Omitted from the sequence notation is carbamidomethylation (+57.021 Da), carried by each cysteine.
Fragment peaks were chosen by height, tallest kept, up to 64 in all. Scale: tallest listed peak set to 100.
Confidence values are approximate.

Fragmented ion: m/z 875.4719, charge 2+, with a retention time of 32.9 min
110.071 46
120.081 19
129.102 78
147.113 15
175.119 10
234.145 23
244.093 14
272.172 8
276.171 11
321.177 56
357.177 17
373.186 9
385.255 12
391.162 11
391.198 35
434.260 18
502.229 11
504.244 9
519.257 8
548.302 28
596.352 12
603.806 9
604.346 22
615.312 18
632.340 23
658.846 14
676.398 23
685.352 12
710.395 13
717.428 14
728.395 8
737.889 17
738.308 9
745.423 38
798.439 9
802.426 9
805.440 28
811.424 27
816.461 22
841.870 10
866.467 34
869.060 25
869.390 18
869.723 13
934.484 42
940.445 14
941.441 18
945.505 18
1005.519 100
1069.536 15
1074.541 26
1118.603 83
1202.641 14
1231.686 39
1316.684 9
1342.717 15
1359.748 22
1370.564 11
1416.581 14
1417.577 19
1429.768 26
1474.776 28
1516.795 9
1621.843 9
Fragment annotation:
  147.113 y1
  234.145 y2
  321.177 y3
  434.260 y4
  548.302 y5
  676.398 y6
  805.440 y7
  934.484 y8
  1005.519 y9
  1118.603 y10
  1231.686 y11
  1359.748 y12
  1474.776 y13
  737.889 y13++
  1621.843 y14
  811.424 y14++
  276.171 b2
  391.198 b3
  519.257 b4
  632.340 b5
  745.423 b6
  816.461 b7
  945.505 b8
  1074.541 b9
  1202.641 b10
  1316.684 b11
  658.846 b11++
  1429.768 b12
  1516.795 b13
  802.426 b14++
  129.102 y1-H2O
  1342.717 y12-NH3
  373.186 b3-H2O
  502.229 b4-NH3
  615.312 b5-NH3
  728.395 b6-NH3
  604.346 a5
  717.428 a6
  866.467 parent-H2O++
  244.093 int. DQ
  357.177 int. DQL
  391.162 int. FDQ
  504.244 int. FDQL
  120.081 Imm-F
Ranking:
- KFDQLLAEEKNISSK (almost certain)
Formula: C77H128N20O26 | Error: -0.9 ppm | Matched intensity: 79% | Bond coverage: 14 of 14 | From protein: Myosin-11 (MYH11, P35749) | Residues: 1452-1466 | Taxon: Homo sapiens | Neutral mass: 1748.929 Da

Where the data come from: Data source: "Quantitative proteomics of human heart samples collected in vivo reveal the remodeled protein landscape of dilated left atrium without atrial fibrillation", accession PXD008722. Source species: Homo sapiens. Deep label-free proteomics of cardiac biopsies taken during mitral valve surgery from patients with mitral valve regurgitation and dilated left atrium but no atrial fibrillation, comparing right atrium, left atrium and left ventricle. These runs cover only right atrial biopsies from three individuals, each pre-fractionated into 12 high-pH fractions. Sample details: material: right atrium biopsy; clinical group: mitral valve regurgitation; fraction: 11. Proteins were digested with trypsin. Acquired on Q Exactive with HCD.